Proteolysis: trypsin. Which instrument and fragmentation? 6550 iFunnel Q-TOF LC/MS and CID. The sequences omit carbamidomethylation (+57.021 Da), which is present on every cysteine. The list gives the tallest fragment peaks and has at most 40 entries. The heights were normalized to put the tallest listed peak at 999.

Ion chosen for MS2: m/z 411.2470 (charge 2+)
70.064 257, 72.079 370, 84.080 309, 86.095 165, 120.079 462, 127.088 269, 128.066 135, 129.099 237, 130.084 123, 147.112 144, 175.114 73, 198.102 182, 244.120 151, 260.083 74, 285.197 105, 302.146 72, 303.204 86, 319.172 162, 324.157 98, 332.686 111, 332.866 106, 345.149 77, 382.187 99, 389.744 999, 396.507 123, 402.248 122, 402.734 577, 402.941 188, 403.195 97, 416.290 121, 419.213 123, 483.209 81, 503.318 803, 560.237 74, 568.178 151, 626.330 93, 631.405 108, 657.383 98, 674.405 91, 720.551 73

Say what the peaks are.
147.112 (y1), 303.204 (y3), 416.290 (y4), 503.318 (y5), 319.172 (b2), 130.084 (y1-NH3), 302.146 (b2-NH3), 657.383 (b6-H2O), 402.248 (prec-H2O(2+)), 402.734 (prec-NH3(2+)), 72.079 (immonium V), 84.080 (immonium K-NH3), 86.095 (immonium L/I), 120.079 (immonium F)

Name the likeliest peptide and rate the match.
* FK[Carbamyl]SLGVK (85%)
* none of these (15%)

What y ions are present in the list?
y1, y3, y4 and y5.

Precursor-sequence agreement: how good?
The expected m/z is 411.2476, making the error -1.5 ppm.

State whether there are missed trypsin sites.
It has none.

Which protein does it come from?
Iron hydrogenase small subunit domain-containing protein (L484_010585, W9QKY8, Morus notabilis), residues 128 to 134; number of other genes with the same peptide: 3.